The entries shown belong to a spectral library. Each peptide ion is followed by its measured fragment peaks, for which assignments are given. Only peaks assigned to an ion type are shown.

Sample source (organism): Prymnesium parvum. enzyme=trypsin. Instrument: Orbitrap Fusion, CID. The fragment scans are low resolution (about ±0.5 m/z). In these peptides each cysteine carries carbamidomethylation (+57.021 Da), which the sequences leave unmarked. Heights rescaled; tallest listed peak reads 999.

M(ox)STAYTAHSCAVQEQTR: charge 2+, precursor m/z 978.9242
1. 644.22:192 (y5-NH3 or y11++)
2. 661.44:420 (y5)
3. 811.54:571 (y14++)
4. 879.12:229 (b8)
5. 938.35:241 (a9)
6. 970.02:645 (p-H2O++)
7. 991.62:220 (y8)
8. 1215.39:999 (y10)
9. 1286.47:286 (y11)
10. 1296.44:295 (b12)
11. 1550.76:199 (y13)
12. 1553.53:187 (b14)
Confidence in the match: almost certain

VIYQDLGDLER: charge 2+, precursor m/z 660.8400
1. 213.16:133 (b2)
2. 304.24:82 (y2)
3. 376.16:79 (b3)
4. 417.17:72 (y3)
5. 504.25:92 (b4)
6. 532.28:200 (y4)
7. 554.80:980 (y9++)
8. 589.36:722 (y5)
9. 611.37:80 (y10++)
10. 619.30:171 (b5)
11. 651.72:369 (p-H2O++)
12. 702.42:257 (y6)
13. 732.43:219 (b6)
14. 789.44:71 (b7)
15. 817.46:530 (y7)
16. 904.45:74 (b8)
17. 945.51:411 (y8)
18. 1108.52:999 (y9)
Confidence in the match: almost certain

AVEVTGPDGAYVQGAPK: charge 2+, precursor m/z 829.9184
1. 300.23:126 (b3)
2. 372.18:144 (y4)
3. 399.30:113 (b4)
4. 482.35:98 (b5-H2O or y5-H2O)
5. 500.37:382 (y5)
6. 557.27:114 (b6)
7. 599.33:179 (y6)
8. 680.41:98 (y14++)
9. 762.35:209 (y7)
10. 820.91:412 (p-H2O++)
11. 1102.62:802 (y11)
12. 1159.61:999 (y12)
13. 1260.79:528 (y13)
14. 1287.66:166 (b13)
15. 1415.74:373 (b15)
Confidence in the match: almost certain